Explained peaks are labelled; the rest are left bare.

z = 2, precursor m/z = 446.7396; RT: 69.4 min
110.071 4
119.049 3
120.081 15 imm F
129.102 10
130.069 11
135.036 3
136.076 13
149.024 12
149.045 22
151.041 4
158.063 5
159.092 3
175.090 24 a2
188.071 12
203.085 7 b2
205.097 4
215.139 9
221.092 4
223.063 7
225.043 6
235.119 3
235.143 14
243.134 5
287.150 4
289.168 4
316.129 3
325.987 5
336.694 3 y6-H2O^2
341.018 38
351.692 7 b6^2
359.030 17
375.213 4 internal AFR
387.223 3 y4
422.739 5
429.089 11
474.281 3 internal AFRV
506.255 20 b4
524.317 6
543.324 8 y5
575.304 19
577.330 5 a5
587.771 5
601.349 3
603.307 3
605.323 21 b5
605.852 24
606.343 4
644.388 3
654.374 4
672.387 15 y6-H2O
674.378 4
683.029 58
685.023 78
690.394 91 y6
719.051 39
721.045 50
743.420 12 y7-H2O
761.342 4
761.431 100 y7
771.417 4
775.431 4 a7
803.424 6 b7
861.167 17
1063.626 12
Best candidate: MAFRVPTA, probability 99%
Mods: none | Monoisotopic mass: 891.4637 Da | Mass error: +1.1 ppm | Matched intensity: 38% | Cleavages seen: 7 of 7 | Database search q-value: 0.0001 | Source protein: Glyceraldehyde-3-phosphate dehydrogenase (GAPDH, P04406) | Taxon: Homo sapiens | Order not fixed by the main ion series: none

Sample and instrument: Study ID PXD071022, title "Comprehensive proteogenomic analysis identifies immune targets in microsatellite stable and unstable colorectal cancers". Sample from Homo sapiens. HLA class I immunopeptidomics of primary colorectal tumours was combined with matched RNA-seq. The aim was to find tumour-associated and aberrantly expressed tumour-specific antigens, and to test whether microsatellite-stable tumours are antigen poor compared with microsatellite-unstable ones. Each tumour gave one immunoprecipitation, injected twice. Sample details: material: primary tumor tissue (colon); clinical group: colorectal adenocarcinoma; extract: HLA class I peptides (W6/32 immunoprecipitation). The experiment did not involve protease digestion of the sample. These spectra were measured on Orbitrap Ascend.